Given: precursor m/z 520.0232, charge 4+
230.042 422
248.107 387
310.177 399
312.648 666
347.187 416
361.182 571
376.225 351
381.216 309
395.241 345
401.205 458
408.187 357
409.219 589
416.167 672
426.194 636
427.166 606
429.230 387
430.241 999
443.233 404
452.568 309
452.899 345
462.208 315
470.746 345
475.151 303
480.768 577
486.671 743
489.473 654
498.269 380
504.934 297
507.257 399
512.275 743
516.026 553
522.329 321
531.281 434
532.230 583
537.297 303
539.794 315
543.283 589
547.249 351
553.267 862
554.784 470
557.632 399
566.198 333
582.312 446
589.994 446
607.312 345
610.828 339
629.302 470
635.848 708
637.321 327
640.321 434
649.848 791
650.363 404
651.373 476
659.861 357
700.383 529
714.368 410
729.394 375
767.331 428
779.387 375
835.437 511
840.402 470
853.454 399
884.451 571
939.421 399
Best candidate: FRENAKAKTDHGAEIVYK [0.90]
Modifications: none; Error: -5.5 ppm; From protein: Microtubule-associated protein tau (Mapt, P10637); Location: 670-687; Protein's organism: Mus musculus; Precursor neutral mass: 2076.064 Da
Ions assigned: 310.177: y(2); 381.216: y(7)-H2O^2; 409.219: b(7)^2; 452.568: b(12)^3; 452.899: b(12)^3 M+1; 507.257: y(9)-H2O^2; 522.329: y(4); 651.373: y(5)

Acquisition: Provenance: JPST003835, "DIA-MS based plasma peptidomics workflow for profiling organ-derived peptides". In terms of species, the sample is from Mus musculus. There was no protease digestion in this experiment. Mass spectrometer: timsTOF HT.